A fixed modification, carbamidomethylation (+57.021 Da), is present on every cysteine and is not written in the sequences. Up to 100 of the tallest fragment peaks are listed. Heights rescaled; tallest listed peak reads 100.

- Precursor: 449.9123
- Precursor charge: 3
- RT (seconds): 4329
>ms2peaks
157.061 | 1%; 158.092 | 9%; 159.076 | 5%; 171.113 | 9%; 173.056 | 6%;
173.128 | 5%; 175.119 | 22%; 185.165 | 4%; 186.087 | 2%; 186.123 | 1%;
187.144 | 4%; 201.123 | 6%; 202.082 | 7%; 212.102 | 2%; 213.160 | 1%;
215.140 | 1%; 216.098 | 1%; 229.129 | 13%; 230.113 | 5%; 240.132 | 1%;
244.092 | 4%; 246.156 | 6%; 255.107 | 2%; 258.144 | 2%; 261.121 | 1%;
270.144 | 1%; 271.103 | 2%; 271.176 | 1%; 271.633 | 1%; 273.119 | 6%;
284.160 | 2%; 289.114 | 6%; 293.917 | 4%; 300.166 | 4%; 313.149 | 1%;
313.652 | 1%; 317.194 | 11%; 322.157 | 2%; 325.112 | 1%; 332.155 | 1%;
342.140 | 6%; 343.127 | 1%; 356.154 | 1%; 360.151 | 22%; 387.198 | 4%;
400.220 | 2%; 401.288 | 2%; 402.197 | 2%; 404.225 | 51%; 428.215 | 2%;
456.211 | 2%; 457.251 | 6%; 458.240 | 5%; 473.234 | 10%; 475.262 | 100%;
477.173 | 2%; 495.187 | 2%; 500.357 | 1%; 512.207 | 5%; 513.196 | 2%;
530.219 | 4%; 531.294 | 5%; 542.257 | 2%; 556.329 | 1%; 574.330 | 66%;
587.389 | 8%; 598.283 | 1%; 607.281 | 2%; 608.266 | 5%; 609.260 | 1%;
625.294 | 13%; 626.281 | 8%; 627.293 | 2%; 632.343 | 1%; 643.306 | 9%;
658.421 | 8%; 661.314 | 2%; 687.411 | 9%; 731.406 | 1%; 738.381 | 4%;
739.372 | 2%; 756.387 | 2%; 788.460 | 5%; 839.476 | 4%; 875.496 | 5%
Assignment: ISSNASTIVASAAR, almost certain, 99%
Modified residues: none
Elemental formula: C55H98N18O21
Calculated monoisotopic mass: 1346.7154 Da
Precursor error: -0.2 ppm
Intensity explained: 77%
Bonds covered: 11 of 13
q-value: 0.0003
Measured neutral mass: 1346.715 Da
Matched peaks: 175.119 = y1 +R, 246.156 = y2 +A, 317.194 = y3 +A, 404.225 = y4 +S, 475.262 = y5 +A, 574.330 = y6 +V, 687.411 = y7 +I, 788.460 = y8 +T, 875.496 = y9 +S, 201.123 = b2 +IS, 402.197 = b4 +SN, 473.234 = b5 +A, 661.314 = b7 +ST, 158.092 = y1-NH3, 229.129 = y2-NH3, 300.166 = y3-NH3, 387.198 = y4-NH3, 457.251 = y5-H2O, 458.240 = y5-NH3, 270.144 = b3-H2O, 456.211 = b5-NH3, 542.257 = b6-H2O, 643.306 = b7-H2O, 756.387 = b8-H2O, 173.128 = a2, 159.076 = internal AS, 171.113 = internal VA, 185.165 = internal IV-CO, 186.087 = internal NA, 187.144 = internal TI-CO, 202.082 = internal SN, 212.102 = internal ASA-H2O, 213.160 = internal IV, 215.140 = internal TI, 230.113 = internal ASA, 240.132 = internal VAS-H2O, 255.107 = internal SNA-H2O, 258.144 = internal VAS, 271.103 = internal SSN-H2O, 273.119 = internal SNA, 289.114 = internal SSN, 360.151 = internal SSNA

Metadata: The sample was digested using trypsin. The experiment used Q Exactive as its mass spectrometer.